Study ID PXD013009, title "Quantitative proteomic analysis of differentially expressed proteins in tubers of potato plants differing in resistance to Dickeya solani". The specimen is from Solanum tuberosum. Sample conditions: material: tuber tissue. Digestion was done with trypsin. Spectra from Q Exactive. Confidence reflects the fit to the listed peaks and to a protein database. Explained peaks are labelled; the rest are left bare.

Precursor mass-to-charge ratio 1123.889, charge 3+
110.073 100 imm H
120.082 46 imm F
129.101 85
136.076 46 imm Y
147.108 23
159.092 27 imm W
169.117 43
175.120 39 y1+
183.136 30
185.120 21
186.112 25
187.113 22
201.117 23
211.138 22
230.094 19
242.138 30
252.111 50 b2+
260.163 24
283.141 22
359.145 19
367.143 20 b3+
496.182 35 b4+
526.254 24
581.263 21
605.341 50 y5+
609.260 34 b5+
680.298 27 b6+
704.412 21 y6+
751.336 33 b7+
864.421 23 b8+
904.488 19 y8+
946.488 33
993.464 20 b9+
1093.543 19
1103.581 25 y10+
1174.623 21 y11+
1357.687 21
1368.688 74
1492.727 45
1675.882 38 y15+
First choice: HNDEIAALETWDNGKPYLQAAQAEVPSFVR, 99%
Mods: none
Chemical formula: C150H225N41O48
Bond coverage: 15 of 29
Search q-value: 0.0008
Precursor neutral mass: 3368.645 Da
Order not shown by the fragments: H1-N2, T10-K15, P16-Q19, A21-Q22, A23-E24, P26-V29